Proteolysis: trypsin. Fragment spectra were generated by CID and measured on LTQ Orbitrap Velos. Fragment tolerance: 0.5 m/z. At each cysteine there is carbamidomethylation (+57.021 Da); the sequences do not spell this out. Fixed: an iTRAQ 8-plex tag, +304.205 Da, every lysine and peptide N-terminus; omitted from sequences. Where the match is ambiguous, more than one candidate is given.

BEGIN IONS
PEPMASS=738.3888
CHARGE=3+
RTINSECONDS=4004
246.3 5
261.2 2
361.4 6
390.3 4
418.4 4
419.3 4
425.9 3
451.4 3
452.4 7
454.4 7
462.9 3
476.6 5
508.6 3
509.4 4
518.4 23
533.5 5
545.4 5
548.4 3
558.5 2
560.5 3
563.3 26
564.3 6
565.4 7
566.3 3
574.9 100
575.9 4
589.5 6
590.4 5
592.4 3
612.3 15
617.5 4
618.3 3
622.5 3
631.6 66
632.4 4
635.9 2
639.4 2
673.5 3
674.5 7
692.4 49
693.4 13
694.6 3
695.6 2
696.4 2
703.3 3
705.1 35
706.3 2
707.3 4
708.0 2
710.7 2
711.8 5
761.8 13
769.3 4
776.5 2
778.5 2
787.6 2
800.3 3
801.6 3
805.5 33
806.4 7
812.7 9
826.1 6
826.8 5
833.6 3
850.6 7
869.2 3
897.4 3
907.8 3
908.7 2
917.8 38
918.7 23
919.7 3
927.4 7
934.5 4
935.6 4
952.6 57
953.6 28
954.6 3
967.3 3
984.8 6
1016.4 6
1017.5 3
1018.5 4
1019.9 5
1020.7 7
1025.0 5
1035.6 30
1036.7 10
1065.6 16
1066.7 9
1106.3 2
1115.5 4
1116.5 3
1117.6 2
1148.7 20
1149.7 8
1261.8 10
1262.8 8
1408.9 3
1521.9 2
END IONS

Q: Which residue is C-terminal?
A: R (arginine).

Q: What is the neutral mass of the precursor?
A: In daltons, 2212.145, from (m/z − 1.00728) × 3.

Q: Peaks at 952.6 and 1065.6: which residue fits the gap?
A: Measured gap 113.0 versus residue mass 113.1: a match to leucine or isoleucine (L/I).

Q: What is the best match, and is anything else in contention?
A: LM[+15.9949]GDLGQLIFLEW[+15.9949]DAR 90%

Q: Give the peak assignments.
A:
246.3  y2
361.4  y3
418.4  b1
518.4  b7++
533.5  y8++
545.4  y4-H2O
563.3  y4
564.3  y4 isotope
565.4  b2
566.3  b2 isotope
574.9  b8++
631.6  b9++
692.4  y5
693.4  y5 isotope
705.1  b10++
761.8  b11++
805.5  y6
806.4  y6 isotope
826.1  b12++
850.6  b5
934.5  y7-H2O
952.6  y7
953.6  y7 isotope
1035.6  b7
1036.7  b7 isotope
1065.6  y8
1066.7  y8 isotope
1148.7  b8
1149.7  b8 isotope
1261.8  b9
1262.8  b9 isotope
1408.9  b10
1521.9  b11

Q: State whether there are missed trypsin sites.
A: No, none.

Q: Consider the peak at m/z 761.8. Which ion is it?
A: The signal at m/z 761.8 corresponds to b11++, namely the first 11 residues (LMGDLGQLIFL), charge 2+.